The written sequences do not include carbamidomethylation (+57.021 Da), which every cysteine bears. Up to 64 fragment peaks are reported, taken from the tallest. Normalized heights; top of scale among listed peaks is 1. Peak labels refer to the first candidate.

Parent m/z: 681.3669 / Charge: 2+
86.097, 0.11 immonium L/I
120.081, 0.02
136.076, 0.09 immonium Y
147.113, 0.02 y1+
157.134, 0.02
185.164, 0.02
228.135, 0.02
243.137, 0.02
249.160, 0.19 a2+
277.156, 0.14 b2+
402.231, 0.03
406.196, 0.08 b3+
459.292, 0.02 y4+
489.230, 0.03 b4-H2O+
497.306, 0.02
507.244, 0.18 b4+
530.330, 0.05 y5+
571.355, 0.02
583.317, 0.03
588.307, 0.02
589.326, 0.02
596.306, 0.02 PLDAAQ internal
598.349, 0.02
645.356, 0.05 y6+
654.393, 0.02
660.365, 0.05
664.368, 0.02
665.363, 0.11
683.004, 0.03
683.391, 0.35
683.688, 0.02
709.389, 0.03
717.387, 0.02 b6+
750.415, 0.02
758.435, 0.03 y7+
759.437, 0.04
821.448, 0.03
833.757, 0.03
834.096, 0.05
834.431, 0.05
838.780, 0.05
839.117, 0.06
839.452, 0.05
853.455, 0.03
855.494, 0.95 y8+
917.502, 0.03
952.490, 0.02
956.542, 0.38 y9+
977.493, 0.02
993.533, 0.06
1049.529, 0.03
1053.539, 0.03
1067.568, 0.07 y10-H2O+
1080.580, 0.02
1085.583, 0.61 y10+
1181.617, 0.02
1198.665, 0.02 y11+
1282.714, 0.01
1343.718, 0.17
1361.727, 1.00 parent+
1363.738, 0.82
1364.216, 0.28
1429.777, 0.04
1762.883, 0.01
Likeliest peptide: YLETPLDAAQLK 0.50; alternatively YLETPLDAAQIK 0.50
Neutral mass: 1360.719 Da

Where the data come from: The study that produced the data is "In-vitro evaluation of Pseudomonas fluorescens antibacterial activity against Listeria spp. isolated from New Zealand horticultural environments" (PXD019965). This one is from Pseudomonas fluorescens. Cleaved with trypsin. MS/MS acquired on TripleTOF 6600.